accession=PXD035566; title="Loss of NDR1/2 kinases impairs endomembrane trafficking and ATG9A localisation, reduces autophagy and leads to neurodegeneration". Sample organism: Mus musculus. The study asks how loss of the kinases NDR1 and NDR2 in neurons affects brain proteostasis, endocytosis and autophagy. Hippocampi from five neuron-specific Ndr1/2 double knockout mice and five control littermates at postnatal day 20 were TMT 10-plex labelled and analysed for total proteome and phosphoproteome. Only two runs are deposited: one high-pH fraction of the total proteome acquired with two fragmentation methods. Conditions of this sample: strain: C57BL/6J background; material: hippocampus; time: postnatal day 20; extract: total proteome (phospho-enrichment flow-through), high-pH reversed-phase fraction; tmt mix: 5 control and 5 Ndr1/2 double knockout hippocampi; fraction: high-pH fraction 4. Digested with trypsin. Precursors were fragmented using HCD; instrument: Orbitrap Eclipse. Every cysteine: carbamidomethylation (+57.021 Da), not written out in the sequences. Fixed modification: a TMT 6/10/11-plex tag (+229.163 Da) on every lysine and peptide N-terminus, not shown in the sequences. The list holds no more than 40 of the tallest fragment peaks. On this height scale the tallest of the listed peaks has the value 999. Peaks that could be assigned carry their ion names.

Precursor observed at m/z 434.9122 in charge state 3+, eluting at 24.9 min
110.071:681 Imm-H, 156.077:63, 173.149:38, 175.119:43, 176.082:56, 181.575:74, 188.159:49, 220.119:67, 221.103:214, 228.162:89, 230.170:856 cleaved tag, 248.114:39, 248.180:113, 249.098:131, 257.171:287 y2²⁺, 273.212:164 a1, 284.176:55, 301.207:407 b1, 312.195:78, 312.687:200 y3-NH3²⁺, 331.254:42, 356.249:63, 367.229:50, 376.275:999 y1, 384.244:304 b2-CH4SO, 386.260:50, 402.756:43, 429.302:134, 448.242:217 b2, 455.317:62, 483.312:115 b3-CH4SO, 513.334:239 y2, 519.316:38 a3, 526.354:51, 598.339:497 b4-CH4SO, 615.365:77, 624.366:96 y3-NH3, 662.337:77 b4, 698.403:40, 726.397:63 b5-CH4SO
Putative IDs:
1) AM(+15.99)VDQHK (confident)
Formula: C50[13C]8H97N13[15N]2O16S
Calculated mass: 1301.7168 Da
Error: -1.5 ppm
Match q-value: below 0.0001
Protein: Glycine dehydrogenase (decarboxylating), mitochondrial (Gldc, Q91W43)
Location: 688-694
Measured neutral mass: 1301.715 Da
Order taken from the database: V3-D4